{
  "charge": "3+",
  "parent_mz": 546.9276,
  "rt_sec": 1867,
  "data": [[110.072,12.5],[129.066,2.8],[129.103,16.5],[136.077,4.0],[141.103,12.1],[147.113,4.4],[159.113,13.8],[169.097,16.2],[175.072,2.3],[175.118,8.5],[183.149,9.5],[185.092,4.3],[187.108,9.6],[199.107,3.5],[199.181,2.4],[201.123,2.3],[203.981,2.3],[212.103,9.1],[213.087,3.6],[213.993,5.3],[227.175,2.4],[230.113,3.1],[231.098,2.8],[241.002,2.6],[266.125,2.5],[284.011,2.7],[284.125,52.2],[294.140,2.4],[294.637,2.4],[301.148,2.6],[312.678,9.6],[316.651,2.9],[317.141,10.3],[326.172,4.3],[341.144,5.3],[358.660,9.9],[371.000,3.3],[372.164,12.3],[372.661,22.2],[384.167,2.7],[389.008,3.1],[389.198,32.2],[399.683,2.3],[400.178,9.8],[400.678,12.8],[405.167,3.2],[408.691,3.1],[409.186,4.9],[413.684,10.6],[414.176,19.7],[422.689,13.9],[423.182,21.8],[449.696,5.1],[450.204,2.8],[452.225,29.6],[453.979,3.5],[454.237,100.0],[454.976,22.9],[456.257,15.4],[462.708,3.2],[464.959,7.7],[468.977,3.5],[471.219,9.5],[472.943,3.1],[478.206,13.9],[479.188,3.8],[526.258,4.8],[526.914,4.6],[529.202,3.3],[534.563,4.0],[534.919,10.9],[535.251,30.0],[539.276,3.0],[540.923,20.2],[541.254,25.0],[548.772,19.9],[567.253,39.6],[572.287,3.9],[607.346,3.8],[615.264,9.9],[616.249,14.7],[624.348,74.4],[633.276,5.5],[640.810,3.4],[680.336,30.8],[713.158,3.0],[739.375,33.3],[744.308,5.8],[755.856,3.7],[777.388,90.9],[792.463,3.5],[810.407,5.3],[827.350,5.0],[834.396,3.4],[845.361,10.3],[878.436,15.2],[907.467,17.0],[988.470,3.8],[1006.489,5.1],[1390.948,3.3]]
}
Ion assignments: y1 +R at 175.118 | y3 +YN at 452.225 | y4 +D at 567.253 | y5 +L at 680.336 | y6 +P at 777.388 | y6^2 at 389.198 | y7 +T at 878.436 | y8 +Q at 1006.489 | y9^2 +H at 572.287 | y10^2 +H at 640.810 | y12^2 +TE at 755.856 | b2 +QT at 230.113 | b5 +EHH at 633.276 | b5^2 at 317.141 | b2-H2O at 212.103 | b2-NH3 at 213.087 | b3-H2O at 341.144 | b4-H2O at 478.206 | b4-NH3 at 479.188 | b5-H2O at 615.264 | b5-NH3 at 616.249 | b6-NH3 at 744.308 | b6-H2O^2 at 372.164 | b6-NH3^2 at 372.661 | b7-NH3 at 845.361 | b7-H2O^2 at 422.689 | b7-NH3^2 at 423.182 | b8-H2O^2 at 471.219 | precursor-H2O^3 at 540.923 | precursor-NH3^3 at 541.254 | internal-TP at 199.107 | internal-TE at 231.098 | internal-HQ at 266.125 | internal-PLD at 326.172 | imm. H at 110.072 | imm. Y at 136.077
Rank 1: QTEHHQTPLDYNR, probability 0.99
Modified residues: none
Chemical formula: C69H103N23O24
Calculated mass: 1637.7546 Da
Matched intensity: 43%
Cleavages seen: 11 of 12
Species: Homo sapiens
Neutral mass: 1637.761 Da
Residues the ladder does not order: Y11-N12

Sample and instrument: The sample analysed here came from Homo sapiens. MS2 fragmentation method: HCD.